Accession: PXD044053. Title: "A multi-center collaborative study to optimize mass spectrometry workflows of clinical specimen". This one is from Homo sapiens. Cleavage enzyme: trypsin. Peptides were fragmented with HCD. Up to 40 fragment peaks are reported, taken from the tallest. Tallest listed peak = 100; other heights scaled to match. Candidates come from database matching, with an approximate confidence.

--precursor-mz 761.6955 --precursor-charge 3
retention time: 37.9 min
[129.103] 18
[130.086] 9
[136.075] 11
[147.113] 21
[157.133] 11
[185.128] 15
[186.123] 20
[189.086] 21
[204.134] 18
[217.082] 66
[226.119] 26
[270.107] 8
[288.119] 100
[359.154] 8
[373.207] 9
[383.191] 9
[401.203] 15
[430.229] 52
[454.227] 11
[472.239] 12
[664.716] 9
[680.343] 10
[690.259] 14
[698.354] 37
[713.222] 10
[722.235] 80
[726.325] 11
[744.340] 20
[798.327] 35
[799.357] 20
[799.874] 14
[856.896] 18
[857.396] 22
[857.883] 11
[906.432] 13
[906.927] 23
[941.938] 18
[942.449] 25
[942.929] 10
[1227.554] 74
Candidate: SEALAVDGAGK(cam)PGAEEAQDPEGK
Confidence: 35%
Neutral mass: 2282.065 Da
Peak labels:
m/z 129.103: y1-H2O
m/z 130.086: y1-NH3
m/z 147.113: y1
m/z 157.133: internal AL-CO
m/z 185.128: internal AL
m/z 186.123: y2-H2O
m/z 189.086: a2
m/z 204.134: y2
m/z 217.082: b2
m/z 226.119: internal PGA
m/z 270.107: b3-H2O
m/z 288.119: b3
m/z 373.207: a4
m/z 383.191: b4-H2O
m/z 401.203: b4
m/z 430.229: y4
m/z 454.227: b5-H2O
m/z 472.239: b5
m/z 744.340: y7
m/z 856.896: y17 2+
m/z 857.396: y17 2+ isotope
m/z 906.432: y18 2+
m/z 906.927: y18 2+ isotope
m/z 941.938: y19 2+
m/z 1227.554: y12